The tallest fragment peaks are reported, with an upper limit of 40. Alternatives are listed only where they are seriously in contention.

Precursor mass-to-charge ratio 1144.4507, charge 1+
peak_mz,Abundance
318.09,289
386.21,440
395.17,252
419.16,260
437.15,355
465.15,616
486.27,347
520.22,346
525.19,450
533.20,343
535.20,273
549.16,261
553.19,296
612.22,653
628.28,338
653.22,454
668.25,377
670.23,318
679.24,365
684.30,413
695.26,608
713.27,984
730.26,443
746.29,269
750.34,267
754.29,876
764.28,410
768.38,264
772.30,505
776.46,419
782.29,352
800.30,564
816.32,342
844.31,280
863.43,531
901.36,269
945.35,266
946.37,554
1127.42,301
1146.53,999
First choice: DSDFFTSYY (confidence 99%)
Monoisotopic mass: 1143.4397 Da; Error: +3.3 ppm; Matched intensity: 30%; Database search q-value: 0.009; Protein: Tetratricopeptide repeat protein 17 (TTC17, Q96AE7); Residues: 291-299
Annotation: 318.09 [b3] | 465.15 [b4] | 612.22 [b5] | 695.26 [b6-H2O] | 713.27 [b6] | 772.30 [a7] | 782.29 [b7-H2O] | 800.30 [b7] | 945.35 [b8-H2O] | 1127.42 [precursor-NH3]

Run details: The sample originates from Homo sapiens. A protease was not used on the sample before the peptides were measured. Instrument used: Bruker Daltonics timsTOF series.